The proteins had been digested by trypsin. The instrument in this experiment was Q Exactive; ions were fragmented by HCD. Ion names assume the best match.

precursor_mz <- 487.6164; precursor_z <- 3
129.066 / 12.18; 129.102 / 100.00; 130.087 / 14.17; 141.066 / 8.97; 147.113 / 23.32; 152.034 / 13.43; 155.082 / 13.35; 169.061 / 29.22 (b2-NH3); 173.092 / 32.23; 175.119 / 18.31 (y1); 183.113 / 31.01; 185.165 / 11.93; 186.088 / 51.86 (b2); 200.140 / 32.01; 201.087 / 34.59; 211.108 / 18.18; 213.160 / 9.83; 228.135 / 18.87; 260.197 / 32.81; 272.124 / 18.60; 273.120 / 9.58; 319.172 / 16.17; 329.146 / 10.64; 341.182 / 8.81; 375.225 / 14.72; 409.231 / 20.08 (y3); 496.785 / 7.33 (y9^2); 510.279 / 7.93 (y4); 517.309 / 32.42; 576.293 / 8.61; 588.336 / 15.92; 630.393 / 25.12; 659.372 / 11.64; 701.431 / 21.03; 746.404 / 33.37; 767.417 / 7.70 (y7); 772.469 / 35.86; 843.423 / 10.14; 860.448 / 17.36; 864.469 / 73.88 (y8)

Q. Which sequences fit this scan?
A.
1) GQVLAKPGSITPHR (99%)

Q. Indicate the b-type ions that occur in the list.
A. b2.

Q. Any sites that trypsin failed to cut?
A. Count: 0.

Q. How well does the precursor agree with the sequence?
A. By calculation the m/z is 487.6159, which means an error of +1.0 ppm.